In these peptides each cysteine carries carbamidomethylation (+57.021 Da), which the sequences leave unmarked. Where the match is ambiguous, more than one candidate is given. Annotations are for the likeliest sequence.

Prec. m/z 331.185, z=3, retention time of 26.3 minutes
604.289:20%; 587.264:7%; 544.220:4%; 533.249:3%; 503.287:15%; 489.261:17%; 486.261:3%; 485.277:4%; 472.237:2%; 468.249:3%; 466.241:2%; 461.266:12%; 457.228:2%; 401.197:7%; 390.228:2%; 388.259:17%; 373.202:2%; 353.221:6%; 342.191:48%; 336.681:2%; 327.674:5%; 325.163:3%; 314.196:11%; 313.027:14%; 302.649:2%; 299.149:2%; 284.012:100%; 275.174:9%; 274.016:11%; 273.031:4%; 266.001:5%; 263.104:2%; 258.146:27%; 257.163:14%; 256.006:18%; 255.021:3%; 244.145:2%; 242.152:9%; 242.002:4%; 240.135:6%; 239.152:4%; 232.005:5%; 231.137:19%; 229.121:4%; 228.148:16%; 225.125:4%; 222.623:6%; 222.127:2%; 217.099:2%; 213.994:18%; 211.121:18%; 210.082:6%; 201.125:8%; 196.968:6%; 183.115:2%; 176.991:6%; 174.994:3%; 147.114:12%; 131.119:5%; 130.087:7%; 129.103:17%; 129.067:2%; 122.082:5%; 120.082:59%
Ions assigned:
- 147.114: y1 +K
- 275.174: y2 +Q
- 388.259: y3 +L
- 503.287: y4 +D
- 228.148: b2 +AR
- 342.191: b3 +N
- 489.261: b4 +F
- 604.289: b5 +D
- 302.649: b5++
- 129.103: y1-H2O
- 130.087: y1-NH3
- 257.163: y2-H2O
- 258.146: y2-NH3
- 485.277: y4-H2O
- 486.261: y4-NH3
- 211.121: b2-NH3
- 325.163: b3-NH3
- 472.237: b4-NH3
- 587.264: b5-NH3
- 314.196: a3
- 461.266: a4
- 201.125: int DL-CO
- 229.121: int DL
- 242.152: int LQ
- 263.104: int FD
- 533.249: int RNFD
- 120.082: Imm-F
Interpretation: ARNFDLQK
Confidence in the match: confident
Modifications: none | Formula: C43H70N14O13 | Monoisotopic mass: 990.5247 Da | Share of listed intensity explained: 55% | Bond coverage: 6 of 7

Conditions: Organism of origin: Homo sapiens. Proteins were proteolysed with trypsin. The technique used to fragment the peptides was HCD.